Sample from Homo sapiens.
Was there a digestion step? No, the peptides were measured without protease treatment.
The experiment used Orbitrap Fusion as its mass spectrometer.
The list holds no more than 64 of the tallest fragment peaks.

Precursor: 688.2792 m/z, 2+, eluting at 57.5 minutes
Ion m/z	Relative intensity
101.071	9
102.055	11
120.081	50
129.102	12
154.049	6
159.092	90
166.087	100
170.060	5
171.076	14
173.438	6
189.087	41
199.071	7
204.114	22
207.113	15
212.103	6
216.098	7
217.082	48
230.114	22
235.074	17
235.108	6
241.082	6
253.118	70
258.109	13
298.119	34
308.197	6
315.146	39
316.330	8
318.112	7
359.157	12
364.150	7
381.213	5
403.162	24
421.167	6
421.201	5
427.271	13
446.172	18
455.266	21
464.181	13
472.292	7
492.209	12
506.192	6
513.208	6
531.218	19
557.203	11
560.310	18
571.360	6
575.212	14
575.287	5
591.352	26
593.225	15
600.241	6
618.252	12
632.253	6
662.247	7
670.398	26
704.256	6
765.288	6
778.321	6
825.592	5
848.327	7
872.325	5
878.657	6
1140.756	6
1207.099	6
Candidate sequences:
  SEWQSM(ox)TQESF | high, 99%
Molecular formula: C58H82N14O23S | Precursor error: +2.9 ppm | Share of listed intensity explained: 63% | Organism: Homo sapiens | Neutral mass: 1374.544 Da
Peaks accounted for:
| m/z | ion |
|---|---|
| 101.071 | immonium Q |
| 102.055 | immonium E |
| 120.081 | immonium F |
| 159.092 | immonium W |
| 166.087 | y1 |
| 189.087 | a2 |
| 199.071 | b2-H2O |
| 212.103 | int(TQ-H2O) |
| 216.098 | int(QS) |
| 217.082 | b2 |
| 230.114 | int(TQ) |
| 235.074 | int(SM(ox)) |
| 235.108 | y2-H2O |
| 253.118 | y2 |
| 258.109 | int(QE) |
| 315.146 | int(WQ) |
| 359.157 | int(TQE) |
| 364.150 | y3-H2O |
| 403.162 | b3 |
| 464.181 | int(QSM(ox)T) |
| 492.209 | y4-H2O |
| 506.192 | int(M(ox)TQE) |
| 513.208 | b4-H2O |
| 531.218 | b4 |
| 600.241 | b5-H2O |
| 618.252 | b5 |
| 765.288 | b6 |
| 848.327 | b7-H2O |